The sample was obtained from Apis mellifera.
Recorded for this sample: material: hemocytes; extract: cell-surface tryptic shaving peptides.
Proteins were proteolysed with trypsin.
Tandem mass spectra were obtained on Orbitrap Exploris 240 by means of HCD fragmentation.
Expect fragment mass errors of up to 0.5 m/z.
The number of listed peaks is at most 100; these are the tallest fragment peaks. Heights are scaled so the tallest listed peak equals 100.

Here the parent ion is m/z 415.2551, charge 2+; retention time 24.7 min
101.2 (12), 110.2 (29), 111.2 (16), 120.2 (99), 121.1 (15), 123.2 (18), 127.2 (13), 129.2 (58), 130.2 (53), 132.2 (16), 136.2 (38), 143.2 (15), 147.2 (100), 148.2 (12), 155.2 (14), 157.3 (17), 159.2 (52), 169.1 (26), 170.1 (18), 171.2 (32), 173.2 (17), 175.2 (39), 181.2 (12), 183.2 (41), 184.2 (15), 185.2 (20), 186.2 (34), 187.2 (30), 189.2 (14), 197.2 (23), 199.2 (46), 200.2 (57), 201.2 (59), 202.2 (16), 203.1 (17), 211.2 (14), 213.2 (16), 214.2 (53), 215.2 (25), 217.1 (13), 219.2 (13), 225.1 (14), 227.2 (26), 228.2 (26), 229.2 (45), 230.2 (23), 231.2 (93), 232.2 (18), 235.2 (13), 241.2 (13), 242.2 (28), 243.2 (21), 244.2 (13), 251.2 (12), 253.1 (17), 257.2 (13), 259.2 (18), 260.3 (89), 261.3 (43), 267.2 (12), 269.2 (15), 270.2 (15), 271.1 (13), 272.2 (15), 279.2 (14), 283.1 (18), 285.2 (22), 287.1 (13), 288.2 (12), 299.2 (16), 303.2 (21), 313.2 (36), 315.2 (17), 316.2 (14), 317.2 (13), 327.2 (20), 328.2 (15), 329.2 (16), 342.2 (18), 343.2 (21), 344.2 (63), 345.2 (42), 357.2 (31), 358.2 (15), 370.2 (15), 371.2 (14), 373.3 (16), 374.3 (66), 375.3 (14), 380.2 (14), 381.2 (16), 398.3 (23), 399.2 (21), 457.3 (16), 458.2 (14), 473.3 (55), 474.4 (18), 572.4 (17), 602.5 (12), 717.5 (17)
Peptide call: LDDLILK [75%]; or DDIIIIK [20%]
More than one peptide fits the precursor and some of the fragments.
Precursor neutral mass: 828.496 Da
Annotated peaks, assuming the first: 129.2 [y1-H2O] | 147.2 [y1] | 201.2 [a2] | 211.2 [b2-H2O] | 229.2 [b2] | 242.2 [y2-H2O] | 260.3 [y2] | 344.2 [b3] | 373.3 [y3] | 457.3 [b4]